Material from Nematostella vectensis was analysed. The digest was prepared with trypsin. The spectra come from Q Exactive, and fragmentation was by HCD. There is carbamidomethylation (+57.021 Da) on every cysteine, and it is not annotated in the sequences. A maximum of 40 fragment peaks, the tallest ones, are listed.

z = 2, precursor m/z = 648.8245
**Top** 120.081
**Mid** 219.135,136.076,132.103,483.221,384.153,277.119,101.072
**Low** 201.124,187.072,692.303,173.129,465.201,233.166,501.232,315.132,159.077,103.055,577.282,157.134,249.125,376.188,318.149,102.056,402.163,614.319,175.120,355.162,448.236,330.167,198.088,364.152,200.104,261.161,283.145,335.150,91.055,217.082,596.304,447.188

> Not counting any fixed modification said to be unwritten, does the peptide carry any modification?
None to report.

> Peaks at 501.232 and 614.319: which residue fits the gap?
It works out to 113.087, which fits leucine or isoleucine (L/I) (residue mass 113.084).

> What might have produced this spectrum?
DAQSVISTFESL
Confidence in the match: 99%

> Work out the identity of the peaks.
- Imm-Q, 101.072
- Imm-E, 102.056
- Imm-F, 120.081
- y1, 132.103
- a2, 159.077
- b2, 187.072
- int. AQ, 200.104
- y2-H2O, 201.124
- int. ES, 217.082
- y2, 219.135
- int. TF, 249.125
- int. FE, 277.119
- b3, 315.132
- y3-H2O, 330.167
- int. FES, 364.152
- b4-H2O, 384.153
- b4, 402.163
- int. STFE, 465.201
- b5-H2O, 483.221
- b5, 501.232
- b6, 614.319

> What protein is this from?
Uncharacterized protein (NEMVEDRAFT_v1g243369, A7S7F4), residues 143 to 154.

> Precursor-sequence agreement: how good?
Against the calculated m/z of 648.8195, the error is +7.7 ppm.

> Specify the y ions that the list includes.
y1 and y2.